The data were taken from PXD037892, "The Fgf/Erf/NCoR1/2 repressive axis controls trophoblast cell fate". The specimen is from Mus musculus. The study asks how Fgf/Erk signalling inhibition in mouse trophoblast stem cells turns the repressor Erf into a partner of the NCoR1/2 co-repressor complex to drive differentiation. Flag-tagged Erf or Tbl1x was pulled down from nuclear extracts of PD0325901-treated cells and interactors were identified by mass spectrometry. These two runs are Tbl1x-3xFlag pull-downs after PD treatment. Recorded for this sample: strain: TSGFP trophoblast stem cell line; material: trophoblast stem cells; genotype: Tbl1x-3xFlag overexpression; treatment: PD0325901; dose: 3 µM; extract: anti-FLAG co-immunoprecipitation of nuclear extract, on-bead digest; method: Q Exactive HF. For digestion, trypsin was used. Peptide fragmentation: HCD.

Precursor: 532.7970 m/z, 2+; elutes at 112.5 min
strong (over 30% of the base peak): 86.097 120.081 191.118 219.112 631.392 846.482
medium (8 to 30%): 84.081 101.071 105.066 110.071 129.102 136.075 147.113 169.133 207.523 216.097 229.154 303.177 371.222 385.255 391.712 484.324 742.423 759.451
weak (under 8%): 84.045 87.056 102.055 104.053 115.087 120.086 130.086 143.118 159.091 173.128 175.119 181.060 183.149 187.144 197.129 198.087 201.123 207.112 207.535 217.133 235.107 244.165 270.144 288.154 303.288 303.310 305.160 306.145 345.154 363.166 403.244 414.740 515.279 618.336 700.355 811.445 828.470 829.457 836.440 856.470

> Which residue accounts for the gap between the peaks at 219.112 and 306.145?
Delta = 87.033; match: serine (S) (residue mass 87.032).

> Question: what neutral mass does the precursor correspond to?
In daltons, 1063.579, from (m/z − 1.00728) × 2.

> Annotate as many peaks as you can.
229.154 y2 | 385.255 y3 | 484.324 y4 | 631.392 y5 | 759.451 y6 | 846.482 y7 | 219.112 b2 | 306.145 b3 | 836.440 b7 | 742.423 y6-NH3 | 828.470 y7-H2O | 829.457 y7-NH3 | 414.740 y7-H2O++ | 191.118 a2 | 198.087 internal SQ-H2O | 207.112 internal FS-CO | 216.097 internal SQ | 235.107 internal FS | 345.154 internal FSQ-H2O | 363.166 internal FSQ | 403.244 internal FVR | 84.045 Q-NH3 immonium | 86.097 L/I immonium | 101.071 Q immonium | 120.081 F immonium

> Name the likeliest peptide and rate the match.
AFSQFVRPL (firm, 99%)

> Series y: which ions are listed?
y2, y3, y4, y5, y6 and y7.

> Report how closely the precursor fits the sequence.
The theoretical m/z is 532.7980, which gives an error of -1.9 ppm.